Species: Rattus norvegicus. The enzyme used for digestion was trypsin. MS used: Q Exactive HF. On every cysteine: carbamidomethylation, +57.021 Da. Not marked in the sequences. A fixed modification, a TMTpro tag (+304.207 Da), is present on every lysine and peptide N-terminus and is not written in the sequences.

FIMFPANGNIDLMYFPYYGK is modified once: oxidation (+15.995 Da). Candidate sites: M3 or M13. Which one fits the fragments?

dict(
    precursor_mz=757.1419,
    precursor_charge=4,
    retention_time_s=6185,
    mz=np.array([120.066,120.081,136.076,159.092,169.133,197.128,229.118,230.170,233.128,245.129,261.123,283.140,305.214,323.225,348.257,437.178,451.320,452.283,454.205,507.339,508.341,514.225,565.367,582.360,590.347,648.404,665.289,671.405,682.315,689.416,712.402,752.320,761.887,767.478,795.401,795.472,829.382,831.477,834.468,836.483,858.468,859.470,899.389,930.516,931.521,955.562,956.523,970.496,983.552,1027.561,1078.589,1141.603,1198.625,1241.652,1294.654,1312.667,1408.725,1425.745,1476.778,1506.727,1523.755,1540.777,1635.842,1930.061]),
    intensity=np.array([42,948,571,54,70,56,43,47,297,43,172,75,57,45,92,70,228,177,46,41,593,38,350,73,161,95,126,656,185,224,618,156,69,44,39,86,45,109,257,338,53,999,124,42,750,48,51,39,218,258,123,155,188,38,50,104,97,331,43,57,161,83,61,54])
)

The modification must be on M3, not on M13, to fit b3 at 712.402, b4 at 859.470 and b10 at 1425.745. The site of modification is M3; the peptide is FIM[+15.9949]FPANGNIDLMYFPYYGK.

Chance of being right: 99%
Labelled peaks:
ion	m/z
b4	859.470
immonium F	120.081
y5	931.521
y3	671.405
b3	712.402
y2	508.341
immonium Y	136.076
b2	565.367
b10	1425.745
internal PY-CO	233.128
b6	1027.561
y4	834.468
y1	451.320
b8	1198.625
b1	452.283
internal PY	261.123
b11-NH3	1523.755
b7	1141.603
y6	1078.589
a4	831.477
b9	1312.667
b10-NH3	1408.725
b3-CH4SO	648.404
b4-CH4SO	795.472
b11	1540.777
internal PAN	283.140
b12-H2O	1635.842
intact tag	305.214
b5	956.523
b9-H2O	1294.654
internal PANGN	454.205
internal FP	245.129
internal ID	229.118
b11-CH4SO	1476.778
y7	1241.652